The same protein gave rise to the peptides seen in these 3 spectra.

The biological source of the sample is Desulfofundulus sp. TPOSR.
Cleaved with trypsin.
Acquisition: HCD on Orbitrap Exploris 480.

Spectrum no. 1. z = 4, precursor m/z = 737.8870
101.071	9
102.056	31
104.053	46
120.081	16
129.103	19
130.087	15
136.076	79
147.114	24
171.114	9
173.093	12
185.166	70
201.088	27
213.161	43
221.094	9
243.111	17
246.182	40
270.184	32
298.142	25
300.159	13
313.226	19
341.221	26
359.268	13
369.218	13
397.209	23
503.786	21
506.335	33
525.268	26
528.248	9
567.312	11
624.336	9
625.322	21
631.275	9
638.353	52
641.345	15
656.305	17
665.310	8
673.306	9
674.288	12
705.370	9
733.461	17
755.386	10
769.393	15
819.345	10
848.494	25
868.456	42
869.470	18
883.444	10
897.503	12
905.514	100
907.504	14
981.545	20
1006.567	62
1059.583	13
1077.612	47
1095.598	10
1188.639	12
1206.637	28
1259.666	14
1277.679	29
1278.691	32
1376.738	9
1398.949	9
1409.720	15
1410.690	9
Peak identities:
147.11 → y1
246.18 → y2
359.27 → y3
506.34 → y4
733.46 → y6
848.49 → y7
905.51 → y8
1006.57 → y9
503.79 → y9++
1077.61 → y10
1206.64 → y11
1277.68 → y12
1376.74 → y13
213.16 → b2
270.18 → b3
341.22 → b4
567.31 → b6
638.35 → b7
868.46 → b9
981.55 → b10
1095.60 → b11
1409.72 → b14
129.10 → y1-H2O
130.09 → y1-NH3
1059.58 → y10-H2O
1188.64 → y11-H2O
1259.67 → y12-H2O
185.17 → a2
313.23 → a4
171.11 → AV internal
173.09 → AT internal
201.09 → EA internal
221.09 → GY internal
243.11 → NQ internal
298.14 → APE internal
300.16 → EAV internal
397.21 → PEAV internal
528.25 → PEAVM internal
101.07 → imm. Q
102.06 → imm. E
104.05 → imm. M
120.08 → imm. F
136.08 → imm. Y
1278.69 → y12 isotope
Top hit: LVGAPEAVMLNQEGYVAEATGDNIFIVK (0.99)

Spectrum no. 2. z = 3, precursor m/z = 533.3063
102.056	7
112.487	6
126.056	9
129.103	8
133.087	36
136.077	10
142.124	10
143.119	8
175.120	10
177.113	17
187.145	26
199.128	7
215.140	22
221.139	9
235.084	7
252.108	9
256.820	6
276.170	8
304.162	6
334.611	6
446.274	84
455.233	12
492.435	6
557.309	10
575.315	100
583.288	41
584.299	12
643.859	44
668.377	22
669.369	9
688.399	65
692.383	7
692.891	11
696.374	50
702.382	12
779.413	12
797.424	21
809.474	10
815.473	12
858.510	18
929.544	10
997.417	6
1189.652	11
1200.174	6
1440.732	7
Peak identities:
175.12 → y1
276.17 → y2
446.27 → y4
575.32 → y5
688.40 → y6
858.51 → y8
929.54 → y9
1189.65 → y11
643.86 → y12++
692.38 → y13++
215.14 → b2
669.37 → b6
797.42 → b8
557.31 → y5-H2O
779.41 → b8-H2O
187.15 → a2
455.23 → PPPY internal
583.29 → PPPYAG internal
102.06 → imm. E
136.08 → imm. Y
Top hit: ITPPPYAGILEGITR (0.99)

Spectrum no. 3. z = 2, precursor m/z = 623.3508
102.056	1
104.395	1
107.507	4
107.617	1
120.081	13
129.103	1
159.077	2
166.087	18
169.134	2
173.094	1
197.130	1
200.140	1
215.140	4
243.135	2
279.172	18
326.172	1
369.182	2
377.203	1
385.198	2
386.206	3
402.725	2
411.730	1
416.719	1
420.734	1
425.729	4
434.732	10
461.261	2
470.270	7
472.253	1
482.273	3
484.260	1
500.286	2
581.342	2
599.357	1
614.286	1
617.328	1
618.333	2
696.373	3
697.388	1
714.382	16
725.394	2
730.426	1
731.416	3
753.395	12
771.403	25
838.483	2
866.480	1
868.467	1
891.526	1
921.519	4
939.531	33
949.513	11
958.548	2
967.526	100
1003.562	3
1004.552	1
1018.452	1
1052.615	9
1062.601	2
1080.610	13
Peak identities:
166.09 → y1
279.17 → y2
1003.56 → y9
243.14 → b2
500.29 → b4
599.36 → b5
714.38 → b6
771.40 → b7
386.21 → b7++
434.73 → b8++
967.53 → b9
1080.61 → b10
326.17 → b3-H2O
482.27 → b4-H2O
581.34 → b5-H2O
696.37 → b6-H2O
753.40 → b7-H2O
377.20 → b7-H2O++
425.73 → b8-H2O++
949.51 → b9-H2O
1062.60 → b10-H2O
102.06 → a1
215.14 → a2
939.53 → a9
1052.62 → a10
169.13 → PV-CO internal
197.13 → PV internal
472.25 → TRVD internal
120.08 → imm. F
Top hit: ELTRVDGPVIF (0.99)

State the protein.
Branched-chain-amino-acid aminotransferase (ilvE, A0A1M6E5K7, Desulfofundulus thermosubterraneus).

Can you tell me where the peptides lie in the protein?
LVGAPEAVMLNQEGYVAEATGDNIFIVK (167-194), ITPPPYAGILEGITR (199-213), ELTRVDGPVIF (281-291).

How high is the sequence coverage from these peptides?
54/302 residues (18%).